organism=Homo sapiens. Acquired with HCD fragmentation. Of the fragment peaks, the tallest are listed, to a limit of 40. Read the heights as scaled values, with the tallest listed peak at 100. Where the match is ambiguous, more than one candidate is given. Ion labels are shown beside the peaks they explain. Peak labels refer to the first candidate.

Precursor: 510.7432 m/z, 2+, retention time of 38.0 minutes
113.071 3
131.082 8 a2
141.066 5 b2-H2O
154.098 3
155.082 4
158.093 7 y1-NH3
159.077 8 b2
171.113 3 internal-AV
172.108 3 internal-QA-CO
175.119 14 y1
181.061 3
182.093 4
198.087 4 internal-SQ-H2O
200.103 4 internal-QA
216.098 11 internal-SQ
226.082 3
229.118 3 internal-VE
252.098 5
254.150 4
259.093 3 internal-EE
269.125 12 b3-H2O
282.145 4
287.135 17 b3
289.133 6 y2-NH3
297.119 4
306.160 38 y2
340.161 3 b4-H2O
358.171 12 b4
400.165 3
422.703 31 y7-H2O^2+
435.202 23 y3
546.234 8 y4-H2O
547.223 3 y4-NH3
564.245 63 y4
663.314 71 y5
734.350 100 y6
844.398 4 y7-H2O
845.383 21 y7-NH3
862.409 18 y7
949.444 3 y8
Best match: ASQAVEEMR
How sure: very strong, 99%
PTMs: none
Elemental formula: C40H69N13O16S
Theoretical neutral mass: 1019.4706 Da
Protein: DNA-directed RNA polymerases I and III subunit RPAC1 (POLR1C, O15160)
Residues: 3-11
Order not shown by the fragments: none